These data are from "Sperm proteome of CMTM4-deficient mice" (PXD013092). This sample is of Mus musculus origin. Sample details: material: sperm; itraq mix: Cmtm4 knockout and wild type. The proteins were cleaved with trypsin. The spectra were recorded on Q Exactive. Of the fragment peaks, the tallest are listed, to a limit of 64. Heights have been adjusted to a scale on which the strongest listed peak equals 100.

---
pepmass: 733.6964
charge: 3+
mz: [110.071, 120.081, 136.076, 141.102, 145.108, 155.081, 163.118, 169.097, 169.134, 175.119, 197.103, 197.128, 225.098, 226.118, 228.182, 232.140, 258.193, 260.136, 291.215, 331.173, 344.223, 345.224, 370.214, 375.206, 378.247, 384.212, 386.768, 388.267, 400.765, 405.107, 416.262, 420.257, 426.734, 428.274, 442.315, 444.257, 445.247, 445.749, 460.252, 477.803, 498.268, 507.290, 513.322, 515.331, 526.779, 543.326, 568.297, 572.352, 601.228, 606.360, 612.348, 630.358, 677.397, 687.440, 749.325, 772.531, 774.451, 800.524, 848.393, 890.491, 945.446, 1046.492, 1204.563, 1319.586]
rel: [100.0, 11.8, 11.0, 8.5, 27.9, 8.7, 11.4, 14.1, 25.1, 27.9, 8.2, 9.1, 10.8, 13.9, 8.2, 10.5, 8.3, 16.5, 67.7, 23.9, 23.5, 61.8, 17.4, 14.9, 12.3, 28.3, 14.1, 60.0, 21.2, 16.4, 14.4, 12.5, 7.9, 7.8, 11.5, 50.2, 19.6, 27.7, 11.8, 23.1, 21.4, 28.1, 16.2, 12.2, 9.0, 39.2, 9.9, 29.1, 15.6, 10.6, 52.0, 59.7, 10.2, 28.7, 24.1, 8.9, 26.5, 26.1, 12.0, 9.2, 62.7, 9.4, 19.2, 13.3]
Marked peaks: 110.071 is immonium H, 145.108 is tag ion, 169.134 is int. PV-CO, 175.119 is y1, 197.103 is int. SH-CO, 197.128 is int. PV, 225.098 is int. SH, 232.140 is y2, 260.136 is b1, 331.173 is b2, 345.224 is y3, 375.206 is b6-H2O(2+), 384.212 is b6(2+), 405.107 is int. C[Carbamidomethyl]ED, 416.262 is a3, 444.257 is b3, 460.252 is y4, 498.268 is b8(2+), 515.331 is a4, 526.779 is b9(2+), 543.326 is b4, 568.297 is b10-H2O(2+), 601.228 is int. PVC[Carbamidomethyl]ED, 612.348 is b5-H2O, 630.358 is b5, 749.325 is y6, 848.393 is y7, 945.446 is y8, 1046.492 is y9, 1204.563 is y11, 1319.586 is y12
Top hit: [iTRAQ4plex]-N[Deamidated]ALVSHLDGTTPVC[Carbamidomethyl]EDIGR
Estimated confidence: 99%
Monoisotopic mass: 2198.0759 Da; Explained intensity: 57%; Cleavages seen: 17 of 18; Source protein: Cytochrome b-c1 complex subunit 1, mitochondrial (Uqcrc1, Q9CZ13); Residues: 397-415; Taxon: Mus musculus; Precursor neutral mass: 2198.067 Da; Order taken from the database: C14-E15